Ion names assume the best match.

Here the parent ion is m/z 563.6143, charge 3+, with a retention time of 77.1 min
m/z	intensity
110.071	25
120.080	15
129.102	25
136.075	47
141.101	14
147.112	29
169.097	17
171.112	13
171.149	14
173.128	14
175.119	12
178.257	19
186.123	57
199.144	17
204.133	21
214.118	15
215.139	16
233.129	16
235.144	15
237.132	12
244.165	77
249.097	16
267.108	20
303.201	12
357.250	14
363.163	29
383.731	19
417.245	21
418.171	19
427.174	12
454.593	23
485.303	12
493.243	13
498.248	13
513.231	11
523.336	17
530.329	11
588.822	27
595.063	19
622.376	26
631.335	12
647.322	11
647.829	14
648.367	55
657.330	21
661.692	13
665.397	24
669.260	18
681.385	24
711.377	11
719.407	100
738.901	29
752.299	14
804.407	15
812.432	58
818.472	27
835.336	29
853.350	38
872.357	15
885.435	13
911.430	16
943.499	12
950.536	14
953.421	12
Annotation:
110.071 imm(H)
129.102 y1-H2O
136.075 imm(Y)
147.112 y1
244.165 y2
249.097 b2-H2O
267.108 b2
357.250 y3
363.163 AYQ internal
427.174 b7-H2O^2
485.303 y4
648.367 y5
669.260 b5
719.407 y6
752.299 b6-H2O
818.472 y7
853.350 b7-H2O
Possible peptides:
1. EHWSETTVAYQLPK (0.99)
Molecular formula: C77H113N19O24 | Theoretical neutral mass: 1687.8206 Da | Explained intensity: 39% | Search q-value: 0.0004 | Neutral mass: 1687.821 Da | Order not fixed by the main ion series: E1-H2, W3-E5

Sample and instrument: Protein cleavage by trypsin. Ion dissociation was performed by HCD.